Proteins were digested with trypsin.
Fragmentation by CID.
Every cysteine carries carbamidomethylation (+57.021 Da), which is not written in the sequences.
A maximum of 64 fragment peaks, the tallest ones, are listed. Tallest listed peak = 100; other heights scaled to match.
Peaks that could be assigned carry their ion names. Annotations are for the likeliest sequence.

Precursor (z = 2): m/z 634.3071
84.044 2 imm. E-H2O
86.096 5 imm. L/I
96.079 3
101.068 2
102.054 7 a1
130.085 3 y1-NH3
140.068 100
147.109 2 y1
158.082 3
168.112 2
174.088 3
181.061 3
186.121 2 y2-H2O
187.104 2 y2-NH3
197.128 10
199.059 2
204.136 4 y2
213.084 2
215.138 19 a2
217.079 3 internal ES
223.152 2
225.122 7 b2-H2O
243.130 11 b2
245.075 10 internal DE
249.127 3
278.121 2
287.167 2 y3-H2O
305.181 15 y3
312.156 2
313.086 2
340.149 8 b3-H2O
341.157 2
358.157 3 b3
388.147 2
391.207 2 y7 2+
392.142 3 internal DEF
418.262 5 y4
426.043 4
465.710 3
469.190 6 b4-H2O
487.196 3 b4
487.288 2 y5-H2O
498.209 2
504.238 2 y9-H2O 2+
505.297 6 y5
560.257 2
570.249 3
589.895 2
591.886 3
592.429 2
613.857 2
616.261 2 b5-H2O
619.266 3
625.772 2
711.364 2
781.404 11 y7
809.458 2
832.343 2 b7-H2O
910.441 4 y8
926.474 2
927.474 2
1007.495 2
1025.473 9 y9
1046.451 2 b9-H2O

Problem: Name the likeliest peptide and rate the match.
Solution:
  EIDEFESITGK | confident, 99%

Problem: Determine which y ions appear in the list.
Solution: y1, y2, y3, y4, y5, y7, y8 and y9.